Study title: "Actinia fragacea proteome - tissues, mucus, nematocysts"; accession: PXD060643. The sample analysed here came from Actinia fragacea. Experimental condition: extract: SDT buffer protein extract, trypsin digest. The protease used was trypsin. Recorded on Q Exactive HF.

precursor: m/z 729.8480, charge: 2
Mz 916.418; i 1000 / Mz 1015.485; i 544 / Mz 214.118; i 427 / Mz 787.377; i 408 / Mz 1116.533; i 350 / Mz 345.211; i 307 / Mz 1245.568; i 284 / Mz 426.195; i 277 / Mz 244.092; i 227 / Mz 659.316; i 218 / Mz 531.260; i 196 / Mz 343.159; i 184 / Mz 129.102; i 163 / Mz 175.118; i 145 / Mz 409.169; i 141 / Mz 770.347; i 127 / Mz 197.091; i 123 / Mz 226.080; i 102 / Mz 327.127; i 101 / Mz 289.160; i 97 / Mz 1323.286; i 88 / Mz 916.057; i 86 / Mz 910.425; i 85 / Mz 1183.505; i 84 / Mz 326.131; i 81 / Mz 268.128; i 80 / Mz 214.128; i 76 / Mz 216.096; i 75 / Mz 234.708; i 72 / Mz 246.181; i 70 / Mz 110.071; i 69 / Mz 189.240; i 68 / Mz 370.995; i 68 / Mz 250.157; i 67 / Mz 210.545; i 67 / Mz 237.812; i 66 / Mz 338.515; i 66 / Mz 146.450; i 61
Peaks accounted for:
175.118: y1
197.091: b2-NH3
214.118: b2
216.096: int(NE-CO)
226.080: int(NE-H2O)
244.092: int(NE)
289.160: y2
326.131: b3-NH3
343.159: b3
426.195: b4-H2O
531.260: y4
659.316: y5
770.347: y6-NH3
787.377: y6
910.425: b8-H2O
916.418: y7
1015.485: y8
1116.533: y9
1245.568: y10
Proposed peptide: VNETVEQQNQNR
Estimated probability: 99%
PTMs: none
Formula: C57H95N21O24
Precursor error: -3.0 ppm
Backbone bonds with an ion: 9 of 11
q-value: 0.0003
Observed mass: 1457.681 Da